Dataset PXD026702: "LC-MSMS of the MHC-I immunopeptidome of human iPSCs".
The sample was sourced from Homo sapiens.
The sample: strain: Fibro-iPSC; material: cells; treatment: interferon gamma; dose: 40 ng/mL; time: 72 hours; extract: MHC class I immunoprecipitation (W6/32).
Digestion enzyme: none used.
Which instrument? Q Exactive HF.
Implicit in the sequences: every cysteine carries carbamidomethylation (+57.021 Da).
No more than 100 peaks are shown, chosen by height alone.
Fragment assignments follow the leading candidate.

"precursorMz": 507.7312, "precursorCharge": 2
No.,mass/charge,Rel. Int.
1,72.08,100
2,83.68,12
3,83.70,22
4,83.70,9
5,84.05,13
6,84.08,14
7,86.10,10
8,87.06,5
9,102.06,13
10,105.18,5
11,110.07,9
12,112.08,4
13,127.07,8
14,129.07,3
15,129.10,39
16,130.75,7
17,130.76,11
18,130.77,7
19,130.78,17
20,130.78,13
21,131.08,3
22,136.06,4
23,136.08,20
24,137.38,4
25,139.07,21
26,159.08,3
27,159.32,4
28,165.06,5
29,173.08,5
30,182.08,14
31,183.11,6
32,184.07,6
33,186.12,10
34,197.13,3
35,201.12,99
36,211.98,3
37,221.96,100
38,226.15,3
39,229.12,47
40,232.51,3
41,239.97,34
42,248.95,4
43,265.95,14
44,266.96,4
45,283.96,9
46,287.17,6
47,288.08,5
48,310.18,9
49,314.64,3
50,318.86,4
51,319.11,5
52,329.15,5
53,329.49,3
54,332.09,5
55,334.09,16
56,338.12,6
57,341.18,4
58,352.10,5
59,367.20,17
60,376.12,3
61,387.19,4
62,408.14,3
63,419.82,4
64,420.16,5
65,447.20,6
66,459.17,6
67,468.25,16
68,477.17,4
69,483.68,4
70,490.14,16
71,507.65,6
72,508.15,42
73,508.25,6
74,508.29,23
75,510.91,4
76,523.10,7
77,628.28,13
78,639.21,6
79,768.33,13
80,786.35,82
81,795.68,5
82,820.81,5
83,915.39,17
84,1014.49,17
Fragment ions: {"182.08": "y1+ +Y", "310.18": "y2+ +K", "367.20": "y3+ +G", "468.25": "y4+ +T", "628.28": "y5+ +C", "314.64": "y5++", "786.35": "y7+ +GT", "915.39": "y8+ +E", "229.12": "b2+ +VE", "387.19": "b4+ +GT", "768.33": "y7-H2O+", "201.12": "a2+", "131.08": "internal-GT-CO", "159.08": "internal-GT", "186.12": "internal-GK", "287.17": "internal-TGK", "319.11": "internal-GTC", "420.16": "internal-GTCT", "447.20": "internal-CTGK", "72.08": "immonium V", "84.05": "immonium E-H2O", "84.08": "immonium K-NH3", "102.06": "immonium E", "136.08": "immonium Y"}
Candidate peptides:
1. VEGTCTGKY (99%)
Mods: only the fixed ones; Molecular formula: C42H67N11O16S; Calculated mass: 1013.4488 Da; Error: -0.9 ppm; Matched intensity: 46%; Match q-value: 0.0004; From protein: DNA-directed RNA polymerase II subunit RPB7 (POLR2G, P62487); Species: Homo sapiens; Order not shown by the fragments: G3-T4